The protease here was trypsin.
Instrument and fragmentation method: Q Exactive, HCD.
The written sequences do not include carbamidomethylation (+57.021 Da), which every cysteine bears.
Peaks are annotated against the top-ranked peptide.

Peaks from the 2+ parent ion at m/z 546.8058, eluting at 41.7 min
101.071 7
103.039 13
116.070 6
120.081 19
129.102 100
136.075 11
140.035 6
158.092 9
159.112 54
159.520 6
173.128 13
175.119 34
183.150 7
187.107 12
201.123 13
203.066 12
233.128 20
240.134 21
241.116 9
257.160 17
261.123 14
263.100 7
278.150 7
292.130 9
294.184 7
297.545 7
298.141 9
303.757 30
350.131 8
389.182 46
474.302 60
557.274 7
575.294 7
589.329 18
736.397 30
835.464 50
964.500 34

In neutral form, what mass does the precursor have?
1091.597 Da; that is (m/z − 1.00728) times 2.

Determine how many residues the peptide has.
It contains 9 residues.

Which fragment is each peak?
- 175.119: y(1) +R
- 474.302: y(4) +SIV
- 589.329: y(5) +D
- 736.397: y(6) +F
- 835.464: y(7) +V
- 964.500: y(8) +E
- 158.092: y(1)-NH3
- 257.160: y(2)-NH3
- 240.134: b(2)-H2O
- 241.116: b(2)-NH3
- 173.128: int SI-CO
- 201.123: int SI
- 203.066: int DS
- 263.100: int FD
- 350.131: int FDS
- 120.081: Imm-F

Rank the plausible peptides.
KEVFDSIVR, probability 0.99

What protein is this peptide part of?
Calcium-transporting ATPase sarcoplasmic/endoplasmic reticulum type (SERCA, P22700), residues 605 to 613.